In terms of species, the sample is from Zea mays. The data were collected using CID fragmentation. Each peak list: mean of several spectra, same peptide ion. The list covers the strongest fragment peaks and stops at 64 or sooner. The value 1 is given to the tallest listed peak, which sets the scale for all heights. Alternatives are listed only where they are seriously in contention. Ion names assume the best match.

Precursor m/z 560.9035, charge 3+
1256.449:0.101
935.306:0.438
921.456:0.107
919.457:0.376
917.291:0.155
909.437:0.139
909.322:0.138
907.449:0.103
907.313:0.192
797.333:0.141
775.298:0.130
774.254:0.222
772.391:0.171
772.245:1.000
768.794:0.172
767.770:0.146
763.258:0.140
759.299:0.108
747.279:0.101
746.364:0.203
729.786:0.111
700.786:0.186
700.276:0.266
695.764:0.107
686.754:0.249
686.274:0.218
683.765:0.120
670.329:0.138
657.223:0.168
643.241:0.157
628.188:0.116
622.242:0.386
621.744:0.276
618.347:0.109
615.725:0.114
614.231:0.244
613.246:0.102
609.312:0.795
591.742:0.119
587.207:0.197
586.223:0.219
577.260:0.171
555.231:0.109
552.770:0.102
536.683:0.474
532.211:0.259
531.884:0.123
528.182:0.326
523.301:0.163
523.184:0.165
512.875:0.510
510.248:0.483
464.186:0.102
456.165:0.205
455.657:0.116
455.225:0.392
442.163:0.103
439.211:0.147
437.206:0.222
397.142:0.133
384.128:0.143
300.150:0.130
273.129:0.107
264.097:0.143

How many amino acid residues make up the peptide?
Length: 14 residues.

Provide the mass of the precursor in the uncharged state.
Mass (neutral) 1679.689 Da, computed as (m/z − 1.00728) × 3.

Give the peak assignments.
439.21 y3 +EYK
510.25 y4 +A
609.31 y5 +V
746.36 y6 +H
909.44 y7 +Y
455.23 y7 2+
577.26 y9 2+ +ED
700.28 y11 2+ +DM
768.79 y12 2+ +H
512.88 y12 3+
797.33 y13 2+ +G
531.88 y13 3+
397.14 b4
528.18 b5 +M
657.22 b6 +E
772.25 b7 +D
935.31 b8 +Y
536.68 b9 2+ +H
586.22 b10 2+ +V
621.74 b11 2+ +A
686.27 b12 2+ +E
767.77 b13 2+ +Y
264.10 b3-H2O
917.29 b8-H2O
907.31 a8
555.23 parent-NH3 3+
300.15 int(VAE)
384.13 int(HDM)
437.21 int(HVAE)
622.24 b11 2+ 13C
700.79 y11 2+ 13C

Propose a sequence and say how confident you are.
SGHDMEDYHVAEYK (99%)